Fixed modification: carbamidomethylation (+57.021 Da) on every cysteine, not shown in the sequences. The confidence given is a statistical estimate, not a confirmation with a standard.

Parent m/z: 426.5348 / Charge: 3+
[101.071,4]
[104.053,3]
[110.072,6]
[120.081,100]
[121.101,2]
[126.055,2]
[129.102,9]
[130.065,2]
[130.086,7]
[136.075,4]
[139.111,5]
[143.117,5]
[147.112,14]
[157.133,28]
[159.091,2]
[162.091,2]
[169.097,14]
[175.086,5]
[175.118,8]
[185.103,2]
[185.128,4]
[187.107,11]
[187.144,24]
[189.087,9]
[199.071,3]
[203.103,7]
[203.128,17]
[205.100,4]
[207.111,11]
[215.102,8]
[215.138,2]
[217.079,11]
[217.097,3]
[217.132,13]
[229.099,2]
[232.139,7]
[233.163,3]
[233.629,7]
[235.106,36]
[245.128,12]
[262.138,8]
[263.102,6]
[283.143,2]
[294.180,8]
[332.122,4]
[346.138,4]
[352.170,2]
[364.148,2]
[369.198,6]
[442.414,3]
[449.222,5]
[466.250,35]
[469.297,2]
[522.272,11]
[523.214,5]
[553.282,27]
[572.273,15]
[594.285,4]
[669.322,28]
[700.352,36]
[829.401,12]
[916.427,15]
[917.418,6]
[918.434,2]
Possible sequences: {"VDFSEFSPHGR": 0.99}
Monoisotopic mass: 1276.5836 Da
Intensity explained: 54%
Observed mass: 1276.583 Da
Residues whose order the peaks leave open: V1-D2, S4-E5
Interpreted peaks: immonium H = 110.072, immonium F = 120.081, y1 = 175.118, y3^2+ = 185.103, a2 = 187.107, internal SE-28 = 189.087, internal SE-18 = 199.071, internal FS-28 = 207.111, b2 = 215.102, internal SE = 217.079, internal FS-18 = 217.097, y2 = 232.139, y4^2+ = 233.629, internal FS = 235.106, internal DF = 263.102, internal FSE-18 = 346.138, y3-17 = 352.170, internal FSE = 364.148, y3 = 369.198, y4-17 = 449.222, y4 = 466.250, y5 = 553.282, y6 = 700.352, y8 = 916.427

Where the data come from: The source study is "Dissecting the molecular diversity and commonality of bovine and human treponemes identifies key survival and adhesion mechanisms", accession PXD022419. Recorded for this sample: material: cell pellet. Protein digestion was performed with trypsin. These spectra were measured on Q Exactive.